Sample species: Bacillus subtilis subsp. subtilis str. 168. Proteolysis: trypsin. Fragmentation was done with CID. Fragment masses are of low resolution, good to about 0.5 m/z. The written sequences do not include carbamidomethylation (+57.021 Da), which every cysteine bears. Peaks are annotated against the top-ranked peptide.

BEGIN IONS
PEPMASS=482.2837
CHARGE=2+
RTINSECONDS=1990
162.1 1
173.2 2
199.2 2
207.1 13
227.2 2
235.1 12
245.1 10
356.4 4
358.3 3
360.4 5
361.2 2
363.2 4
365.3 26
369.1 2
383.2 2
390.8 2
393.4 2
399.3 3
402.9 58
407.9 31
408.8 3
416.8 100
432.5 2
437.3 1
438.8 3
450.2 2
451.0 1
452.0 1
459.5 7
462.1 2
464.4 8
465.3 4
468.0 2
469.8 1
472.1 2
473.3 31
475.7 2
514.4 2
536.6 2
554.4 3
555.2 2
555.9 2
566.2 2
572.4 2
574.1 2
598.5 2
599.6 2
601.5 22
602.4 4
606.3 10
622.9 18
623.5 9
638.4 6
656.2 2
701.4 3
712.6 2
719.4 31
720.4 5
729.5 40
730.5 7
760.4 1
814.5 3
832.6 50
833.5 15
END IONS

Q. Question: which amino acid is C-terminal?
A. Leucine or isoleucine, written L/I.

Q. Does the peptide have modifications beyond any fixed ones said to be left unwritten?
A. No, none to report.

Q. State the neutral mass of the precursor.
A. 962.553 Da, the result of (m/z minus 1.00728) times 2.

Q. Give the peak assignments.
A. a2+ 207.1 | y2-H2O+ 227.2 | b2+ 235.1 | y2+ 245.1 | y3+ 358.3 | b3+ 363.2 | y6++ 365.3 | b7++ 416.8 | y7++ 438.8 | p-H2O++ 473.3 | y4+ 514.4 | y5+ 601.5 | y5+ isotope 602.4 | b5+ 606.3 | b6-H2O+ 701.4 | b6+ 719.4 | b6+ isotope 720.4 | y6+ 729.5 | y6+ isotope 730.5 | b7-H2O+ 814.5 | b7+ 832.6 | b7+ isotope 833.5

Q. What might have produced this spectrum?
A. SFQSRLLL
Reliability: 99%